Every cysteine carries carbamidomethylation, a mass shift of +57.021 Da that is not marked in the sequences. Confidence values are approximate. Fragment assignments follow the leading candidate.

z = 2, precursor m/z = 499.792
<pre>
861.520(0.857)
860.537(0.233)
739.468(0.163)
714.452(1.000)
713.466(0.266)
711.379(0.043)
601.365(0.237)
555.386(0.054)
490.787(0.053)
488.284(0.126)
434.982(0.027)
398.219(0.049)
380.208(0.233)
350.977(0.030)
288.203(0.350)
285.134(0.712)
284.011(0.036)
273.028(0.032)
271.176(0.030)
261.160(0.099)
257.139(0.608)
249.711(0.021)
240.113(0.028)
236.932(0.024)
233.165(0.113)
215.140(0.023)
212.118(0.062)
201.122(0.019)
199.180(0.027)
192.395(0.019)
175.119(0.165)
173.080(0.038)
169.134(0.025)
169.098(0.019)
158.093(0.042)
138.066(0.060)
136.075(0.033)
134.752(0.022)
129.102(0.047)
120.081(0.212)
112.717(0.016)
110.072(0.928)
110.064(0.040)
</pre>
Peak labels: 175.119 y1+ +R, 288.203 y2+ +L, 488.284 y4+ +AQ[Deamidated], 601.365 y5+ +L, 714.452 y6+ +L, 861.520 y7+ +F, 285.134 b2+ +HF, 398.219 b3+ +L, 711.379 b6+ +LAQ[Deamidated], 158.093 y1-NH3+, 271.176 y2-NH3+, 380.208 b3-H2O+, 257.139 a2+, 490.787 precursor-H2O++, 233.165 internal FL-CO, 261.160 internal FL, 110.072 immonium H, 120.081 immonium F
Candidates:
- HFLLAQ[Deamidated]LR [confident]
Mods: deamidation on Q6
Intensity explained: 81%
Organism: Homo sapiens

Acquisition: Origin (species): Homo sapiens. Proteolysis: trypsin. Spectra were acquired by HCD fragmentation.